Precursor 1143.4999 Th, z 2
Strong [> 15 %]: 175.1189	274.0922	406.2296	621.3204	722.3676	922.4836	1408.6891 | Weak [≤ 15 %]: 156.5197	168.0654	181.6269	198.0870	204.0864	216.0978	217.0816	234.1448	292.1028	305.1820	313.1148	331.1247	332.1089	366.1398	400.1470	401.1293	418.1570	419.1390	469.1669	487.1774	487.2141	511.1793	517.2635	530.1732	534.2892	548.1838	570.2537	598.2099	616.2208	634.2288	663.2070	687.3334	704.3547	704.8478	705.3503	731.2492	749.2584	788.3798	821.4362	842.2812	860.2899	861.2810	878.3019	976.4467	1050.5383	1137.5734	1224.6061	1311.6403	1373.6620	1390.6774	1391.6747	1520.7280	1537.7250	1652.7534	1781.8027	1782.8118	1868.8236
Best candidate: DSQSSEDEPSSSQTVTSQTASK
Estimated probability: 0.99
Elemental formula: C88H144N26O45
Protein: Torsin-1A-interacting protein 1 (Tor1aip1, A0A9J7G567)
Position in protein: 152-173
Species: Cricetulus griseus
Observed mass: 2284.985 Da
Order not shown by the fragments: D1-Q3, S21-K22
Marked peaks: 234.14 -> y2 | 305.18 -> y3 | 406.23 -> y4 | 534.29 -> y5 | 621.32 -> y6 | 722.37 -> y7 | 821.44 -> y8 | 922.48 -> y9 | 1050.54 -> y10 | 1137.57 -> y11 | 1224.61 -> y12 | 1311.64 -> y13 | 1408.69 -> y14 | 704.85 -> y14^2 | 1537.73 -> y15 | 1652.75 -> y16 | 1781.80 -> y17 | 1868.82 -> y18 | 331.12 -> b3 | 418.16 -> b4 | 634.23 -> b6 | 749.26 -> b7 | 878.30 -> b8 | 517.26 -> y5-17 | 704.35 -> y7-18 | 1390.68 -> y14-18 | 1391.67 -> y14-17 | 313.11 -> b3-18 | 400.15 -> b4-18 | 401.13 -> b4-17 | 487.18 -> b5-18 | 616.22 -> b6-18 | 731.25 -> b7-18 | 860.29 -> b8-18 | 861.28 -> b8-17 | 198.09 -> int. SQ-18 | 216.10 -> int. SQ | 217.08 -> int. SE | 332.11 -> int. SED | 419.14 -> int. SSED | 487.21 -> int. PSSSQ | 705.35 -> y14^2+i | 1782.81 -> y17+i

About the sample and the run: Sample: Cricetulus griseus. Sample conditions: strain: CHO-K1GS (non-antibody producing); material: cell pellet; medium: CD FortiCHO with 4 mM L-glutamine; treatment: cycloheximide before harvest; dose: 100 µg/ml for 5 min; time: 96 h (exponential phase). enzyme=trypsin. The instrument was Orbitrap Eclipse, and the fragmentation method was HCD.